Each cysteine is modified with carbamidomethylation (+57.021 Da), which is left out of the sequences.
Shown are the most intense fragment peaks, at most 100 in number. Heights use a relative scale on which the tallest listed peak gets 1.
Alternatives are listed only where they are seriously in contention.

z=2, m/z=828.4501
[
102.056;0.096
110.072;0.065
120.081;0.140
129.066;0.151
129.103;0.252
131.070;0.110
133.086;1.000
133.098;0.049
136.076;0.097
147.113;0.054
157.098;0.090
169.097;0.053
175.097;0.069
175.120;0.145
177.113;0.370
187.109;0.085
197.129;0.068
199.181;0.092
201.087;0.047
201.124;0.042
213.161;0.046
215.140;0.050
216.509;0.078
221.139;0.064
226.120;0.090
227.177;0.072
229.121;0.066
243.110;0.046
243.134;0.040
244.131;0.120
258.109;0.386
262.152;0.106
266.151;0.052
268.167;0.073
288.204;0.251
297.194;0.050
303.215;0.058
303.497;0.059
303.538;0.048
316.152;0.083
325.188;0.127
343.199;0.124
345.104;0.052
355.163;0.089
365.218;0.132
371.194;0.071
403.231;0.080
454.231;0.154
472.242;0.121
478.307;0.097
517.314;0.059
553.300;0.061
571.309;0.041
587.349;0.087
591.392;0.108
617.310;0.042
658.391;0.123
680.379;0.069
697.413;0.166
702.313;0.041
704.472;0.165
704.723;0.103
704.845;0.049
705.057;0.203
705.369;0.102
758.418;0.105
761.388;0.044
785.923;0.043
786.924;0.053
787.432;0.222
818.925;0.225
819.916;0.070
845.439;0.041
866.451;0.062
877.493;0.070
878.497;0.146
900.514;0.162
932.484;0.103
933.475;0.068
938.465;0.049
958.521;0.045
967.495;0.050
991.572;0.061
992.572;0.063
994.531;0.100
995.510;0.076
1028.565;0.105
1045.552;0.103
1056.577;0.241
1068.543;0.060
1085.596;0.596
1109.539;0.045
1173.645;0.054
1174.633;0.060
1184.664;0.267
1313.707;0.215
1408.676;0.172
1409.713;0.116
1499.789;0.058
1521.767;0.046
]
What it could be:
1. GVSVEVGQLEAAIDLR (0.90)
PTMs: none
Molecular formula: C71H122N20O25
Error: -2.0 ppm
Explained intensity: 33%
Protein: Alkaline shock protein 23 (KB449_15870, A0ABT6THZ8)
Precursor neutral mass: 1654.886 Da
Stretches of unproven order: G1-V2, A12-I13
Explained peaks:
  102.056 immonium E
  129.103 a2+
  157.098 b2+
  175.120 y1+
  226.120 b3-H2O+
  244.131 b3+
  288.204 y2+
  316.152 int(SVE)
  325.188 b4-H2O+
  343.199 b4+
  371.194 int(QLE)
  403.231 y3+
  454.231 b5-H2O+
  472.242 b5+
  553.300 b6-H2O+
  571.309 b6+
  587.349 y5+
  658.391 y6+
  787.432 y7+
  900.514 y8+
  1028.565 y9+
  1085.596 y10+
  1184.664 y11+
  1313.707 y12+
  1499.789 y14+

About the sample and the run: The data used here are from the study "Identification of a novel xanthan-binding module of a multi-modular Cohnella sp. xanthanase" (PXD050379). The sample was obtained from Cohnella sp. The peptides come from proteins digested with trypsin. The spectra come from Q Exactive HF, and fragmentation was by HCD.